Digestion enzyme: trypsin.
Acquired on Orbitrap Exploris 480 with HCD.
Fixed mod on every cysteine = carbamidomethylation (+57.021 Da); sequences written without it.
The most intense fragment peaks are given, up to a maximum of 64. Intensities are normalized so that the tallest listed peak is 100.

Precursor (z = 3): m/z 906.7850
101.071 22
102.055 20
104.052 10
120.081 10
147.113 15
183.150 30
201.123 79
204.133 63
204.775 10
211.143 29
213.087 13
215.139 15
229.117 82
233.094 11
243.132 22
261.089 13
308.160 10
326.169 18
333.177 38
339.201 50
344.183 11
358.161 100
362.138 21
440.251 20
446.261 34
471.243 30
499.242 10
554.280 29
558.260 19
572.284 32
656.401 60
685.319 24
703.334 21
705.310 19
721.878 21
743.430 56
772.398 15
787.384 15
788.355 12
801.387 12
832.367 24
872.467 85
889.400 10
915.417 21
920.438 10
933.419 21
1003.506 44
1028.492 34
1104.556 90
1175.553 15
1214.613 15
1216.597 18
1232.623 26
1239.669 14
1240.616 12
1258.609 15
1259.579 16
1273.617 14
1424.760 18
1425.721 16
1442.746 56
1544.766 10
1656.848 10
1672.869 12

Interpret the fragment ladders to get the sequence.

Precursor m/z 906.7850, charge 3+, neutral mass 2717.333 Da.

y series, C-terminal residue first, counted from water plus a proton (19.018):
y1 147.113: +128.095 = K
y2 204.133: +57.020 = G
y3 333.177: +129.044 = E
y4 446.261: +113.084 = L/I
y6 656.401: +210.140 = a gap (could be L/I + P, in either order)
y7 743.430: +87.029 = S
y8 872.467: +129.037 = E
y9 1003.506: +131.039 = M
y10 1104.556: +101.050 = T
y11 1232.623: +128.067 = Q
y13 1442.746: +210.123 = a gap (could be L/I + P, in either order)
What is left from the last y ion to MH+: 1275.59 = a gap, left open

Stepping through the b ions from the N-terminus, beginning from a proton (1.007):
b2 229.117: +228.110 = a gap (could be D + L/I, or E + V, or M + P, in either order)
b3 358.161: +129.044 = E
b4 471.243: +113.082 = L/I
b5 572.284: +101.041 = T
b6 703.334: +131.050 = M
b7 832.367: +129.033 = E
b8 933.419: +101.052 = T
b10 1175.553: +242.134 = a gap (could be E + L/I, or K + N, in either order)

b 1175.553 plus y 1442.746 differs from the neutral mass plus two protons by 101.05 = T

Result: [228.110 Da]ELTMET[242.134 Da]T[210.123 Da]QTMES[210.140 Da]LEGK, incomplete where a mass is shown. L = Leu or Ile.

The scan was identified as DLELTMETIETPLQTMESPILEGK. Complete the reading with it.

228.110 = DL (calculated 228.111)
242.134 = IE (calculated 242.127)
210.123 = PL (calculated 210.137)
210.140 = PI (calculated 210.137)
Total: 2717.339 Da calculated, 2717.333 Da from the precursor.

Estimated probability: 99%
Fragment annotation: Q immonium at 101.07, E immonium at 102.06, M immonium at 104.05, y1 at 147.11, int(PL-CO) at 183.15, a2 at 201.12, y2 at 204.13, int(PL) at 211.14, int(LT) at 215.14, b2 at 229.12, int(TM) at 233.09, int(LE) at 243.13, int(ME) at 261.09, y3 at 333.18, int(PLQ) at 339.20, b3 at 358.16, int(TME) at 362.14, int(TPLQ) at 440.25, y4 at 446.26, b4 at 471.24, b5-H2O at 554.28, b5 at 572.28, y6 at 656.40, b6-H2O at 685.32, b6 at 703.33, y13++ at 721.88, y7 at 743.43, y14++ at 772.40, b7 at 832.37, y8 at 872.47, b8-H2O at 915.42, b8 at 933.42, y9 at 1003.51, b9-H2O at 1028.49, y10 at 1104.56, b10 at 1175.55, y11-H2O at 1214.61, y11 at 1232.62, b11-H2O at 1258.61, y13-H2O at 1424.76, y13-NH3 at 1425.72, y13 at 1442.75, y15 at 1672.87